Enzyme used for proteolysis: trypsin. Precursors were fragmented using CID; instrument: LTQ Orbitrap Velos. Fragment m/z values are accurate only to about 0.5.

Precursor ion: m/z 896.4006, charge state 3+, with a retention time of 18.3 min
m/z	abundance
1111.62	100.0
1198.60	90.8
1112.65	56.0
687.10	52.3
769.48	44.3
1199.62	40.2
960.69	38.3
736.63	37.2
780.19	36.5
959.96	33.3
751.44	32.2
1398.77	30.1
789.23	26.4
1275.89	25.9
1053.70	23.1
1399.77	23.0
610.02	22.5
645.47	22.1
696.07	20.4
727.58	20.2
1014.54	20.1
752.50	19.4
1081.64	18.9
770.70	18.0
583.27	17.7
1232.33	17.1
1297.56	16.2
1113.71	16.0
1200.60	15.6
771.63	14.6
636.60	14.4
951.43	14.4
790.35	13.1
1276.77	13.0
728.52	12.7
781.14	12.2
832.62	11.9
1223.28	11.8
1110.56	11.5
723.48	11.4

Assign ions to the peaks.
583.27 = b5; 610.02 = b11(2+); 636.60 = b12-H2O(2+); 645.47 = b12(2+); 687.10 = b13-H2O(2+); 696.07 = b13(2+); 727.58 = y6; 736.63 = b14-H2O(2+); 751.44 = b7-H2O; 752.50 = b7-H2O 13C; 769.48 = b7; 780.19 = b15-H2O(2+); 789.23 = b15(2+); 959.96 = y18(2+); 1014.54 = y9; 1081.64 = b10; 1110.56 = y21(2+); 1111.62 = y10; 1112.65 = y10 13C; 1198.60 = y11; 1199.62 = y11 13C; 1223.28 = y23-H2O(2+); 1232.33 = y23(2+); 1275.89 = y24(2+); 1297.56 = y12; 1398.77 = y13; 1399.77 = y13 13C

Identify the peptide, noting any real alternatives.
HSENDSVPSQHATVSPGTENGEQNR[Label:13C(6)15N(4)] [almost certain, 99%]

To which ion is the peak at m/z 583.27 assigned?
mz=583.27; ion=b5; description=the first 5 residues (HSEND), charge 1+

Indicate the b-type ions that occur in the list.
b5, b7, b10, b11, b12, b13 and b15.

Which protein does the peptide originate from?
Methylcytosine dioxygenase TET1 (Tet1, Q3URK3), residues 146 to 170.